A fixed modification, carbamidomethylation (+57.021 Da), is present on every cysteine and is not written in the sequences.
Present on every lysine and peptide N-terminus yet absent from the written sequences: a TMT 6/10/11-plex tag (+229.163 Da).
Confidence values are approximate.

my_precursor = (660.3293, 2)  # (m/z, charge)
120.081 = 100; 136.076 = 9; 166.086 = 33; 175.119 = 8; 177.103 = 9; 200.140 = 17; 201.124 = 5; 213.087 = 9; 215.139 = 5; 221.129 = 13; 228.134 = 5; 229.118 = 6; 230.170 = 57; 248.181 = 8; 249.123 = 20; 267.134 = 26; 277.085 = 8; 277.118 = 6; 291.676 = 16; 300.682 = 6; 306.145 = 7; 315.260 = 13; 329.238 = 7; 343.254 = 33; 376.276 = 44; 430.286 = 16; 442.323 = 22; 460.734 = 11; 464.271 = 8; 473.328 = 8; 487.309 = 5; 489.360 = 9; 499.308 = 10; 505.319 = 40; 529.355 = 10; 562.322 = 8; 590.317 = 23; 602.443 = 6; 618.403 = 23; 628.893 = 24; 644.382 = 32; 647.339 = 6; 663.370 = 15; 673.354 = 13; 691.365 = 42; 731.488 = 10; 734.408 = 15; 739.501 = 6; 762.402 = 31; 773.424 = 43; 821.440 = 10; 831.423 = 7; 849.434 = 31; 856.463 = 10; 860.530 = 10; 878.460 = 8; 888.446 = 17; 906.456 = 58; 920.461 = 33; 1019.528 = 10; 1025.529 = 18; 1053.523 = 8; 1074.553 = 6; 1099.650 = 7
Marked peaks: 120.081 imm(F), 166.086 y1, 230.170 tag ion, 249.123 y2-H2O, 267.134 y2, 306.145 int(GFT), 315.260 a1, 343.254 b1, 430.286 b2, 562.322 a3, 590.317 b3, 663.370 a4, 673.354 b4-H2O, 691.365 b4, 734.408 a5, 762.402 b5, 821.440 a6, 831.423 b6-H2O, 849.434 b6, 878.460 a7, 888.446 b7-H2O, 906.456 b7, 1025.529 a8, 1053.523 b8
Proposed peptide: LSCTASGFTF (prob. 99%)
Mods: only the fixed ones
Calculated mass: 1318.6430 Da
Error: +0.8 ppm
Share of listed intensity explained: 54%
Taxon: Homo sapiens
Termini: one end was not made by the enzyme
Residues the ladder does not order: none

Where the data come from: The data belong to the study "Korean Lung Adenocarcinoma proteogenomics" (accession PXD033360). The sample was prepared from Homo sapiens. Proteins were subjected to digestion with trypsin. Instrument = Q Exactive; fragmentation = HCD.